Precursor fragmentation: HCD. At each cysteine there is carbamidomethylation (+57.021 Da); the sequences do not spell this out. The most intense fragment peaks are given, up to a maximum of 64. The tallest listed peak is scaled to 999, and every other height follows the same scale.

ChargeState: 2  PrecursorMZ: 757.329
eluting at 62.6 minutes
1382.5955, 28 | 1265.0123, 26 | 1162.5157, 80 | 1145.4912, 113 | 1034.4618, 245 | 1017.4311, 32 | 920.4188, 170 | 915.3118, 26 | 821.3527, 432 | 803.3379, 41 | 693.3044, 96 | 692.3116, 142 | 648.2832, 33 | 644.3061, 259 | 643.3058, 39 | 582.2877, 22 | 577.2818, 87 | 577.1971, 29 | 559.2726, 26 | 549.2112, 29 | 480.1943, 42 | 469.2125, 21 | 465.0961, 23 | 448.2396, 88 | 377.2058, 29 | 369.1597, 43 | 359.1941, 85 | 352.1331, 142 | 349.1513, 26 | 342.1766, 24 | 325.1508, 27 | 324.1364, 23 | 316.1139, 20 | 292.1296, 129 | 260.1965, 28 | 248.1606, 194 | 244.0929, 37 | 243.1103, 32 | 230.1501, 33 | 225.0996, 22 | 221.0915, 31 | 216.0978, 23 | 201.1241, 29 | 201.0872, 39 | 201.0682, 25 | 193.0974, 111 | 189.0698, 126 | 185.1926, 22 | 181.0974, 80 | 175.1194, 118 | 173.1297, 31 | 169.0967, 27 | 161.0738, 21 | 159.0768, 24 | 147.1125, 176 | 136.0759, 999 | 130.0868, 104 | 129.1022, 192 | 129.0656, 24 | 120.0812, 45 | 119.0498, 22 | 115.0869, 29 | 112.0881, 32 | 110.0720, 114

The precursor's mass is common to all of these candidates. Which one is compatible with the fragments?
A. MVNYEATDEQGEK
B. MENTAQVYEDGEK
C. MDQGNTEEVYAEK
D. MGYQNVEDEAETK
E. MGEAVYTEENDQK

D fits best. Matched ions (b and y): 2 for A, 2 for B, 2 for C, 15 for D and 3 for E.

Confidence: 99%
Identified fragments:
147.1125  y1
248.1606  y2
377.2058  y3
448.2396  y4
577.2818  y5
692.3116  y6
821.3527  y7
920.4188  y8
1034.4618  y9
1162.5157  y10
1382.5955  y12
189.0698  b2
352.1331  b3
480.1943  b4
693.3044  b6
129.1022  y1-H2O
130.0868  y1-NH3
230.1501  y2-H2O
359.1941  y3-H2O
559.2726  y5-H2O
803.3379  y7-H2O
1017.4311  y9-NH3
1145.4912  y10-NH3
161.0738  a2
324.1364  a3
193.0974  int GY-CO
201.0872  int EA
221.0915  int GY
243.1103  int QN
292.1296  int YQ
316.1139  int DEA
342.1766  int QNV
349.1513  int GYQ
136.0759  imm Y